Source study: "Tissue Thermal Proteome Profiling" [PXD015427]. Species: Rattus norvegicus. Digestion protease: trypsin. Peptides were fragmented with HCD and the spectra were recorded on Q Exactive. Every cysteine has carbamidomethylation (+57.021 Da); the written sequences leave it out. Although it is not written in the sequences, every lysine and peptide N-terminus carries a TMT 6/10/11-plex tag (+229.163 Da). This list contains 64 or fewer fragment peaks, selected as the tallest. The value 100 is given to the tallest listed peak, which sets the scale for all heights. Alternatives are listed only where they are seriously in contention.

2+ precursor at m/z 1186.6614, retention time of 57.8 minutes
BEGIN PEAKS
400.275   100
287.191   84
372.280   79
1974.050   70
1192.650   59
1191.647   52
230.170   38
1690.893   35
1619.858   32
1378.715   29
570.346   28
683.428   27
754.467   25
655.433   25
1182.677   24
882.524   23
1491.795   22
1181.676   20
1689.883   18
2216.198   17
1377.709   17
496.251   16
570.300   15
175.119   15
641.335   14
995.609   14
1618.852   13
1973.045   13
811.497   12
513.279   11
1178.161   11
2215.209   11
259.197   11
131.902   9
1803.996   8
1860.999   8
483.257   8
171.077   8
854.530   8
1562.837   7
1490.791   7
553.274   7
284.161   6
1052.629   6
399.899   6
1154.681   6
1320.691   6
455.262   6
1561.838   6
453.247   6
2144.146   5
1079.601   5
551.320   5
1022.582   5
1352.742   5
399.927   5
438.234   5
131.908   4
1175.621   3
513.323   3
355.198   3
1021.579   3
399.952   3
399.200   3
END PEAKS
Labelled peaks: [(171.077, "int. P(ox)G"), (175.119, "y1"), (230.170, "cleaved tag"), (259.197, "a1"), (284.161, "int. LP(ox)G"), (287.191, "b1"), (355.198, "int. P(ox)GIA"), (372.280, "a2"), (399.200, "y4-NH3"), (400.275, "b2"), (438.234, "int. P(ox)GPLG"), (483.257, "int. P(ox)GIAGA"), (496.251, "y5-NH3"), (513.279, "y5"), (513.323, "b3"), (551.320, "int. P(ox)GPLGI"), (553.274, "y6-NH3"), (570.300, "y6"), (570.346, "b4"), (641.335, "y7"), (655.433, "a5"), (683.428, "b5"), (754.467, "b6"), (854.530, "a8"), (882.524, "b8"), (995.609, "b9"), (1021.579, "y11"), (1052.629, "b10"), (1181.676, "b11"), (1182.677, "b11+i"), (1191.647, "y13"), (1192.650, "y13+i"), (1320.691, "y14"), (1377.709, "y15"), (1490.791, "y16"), (1561.838, "y17"), (1562.837, "y17+i"), (1618.852, "y18"), (1689.883, "y19"), (1690.893, "y19+i"), (1973.045, "y22")]
Possible peptides:
* GLP(ox)GIAGALGEP(ox)GPLGIAGPP(ox)GAR | medium, 75%
* something unlisted | very low, 25%
Observed mass: 2371.308 Da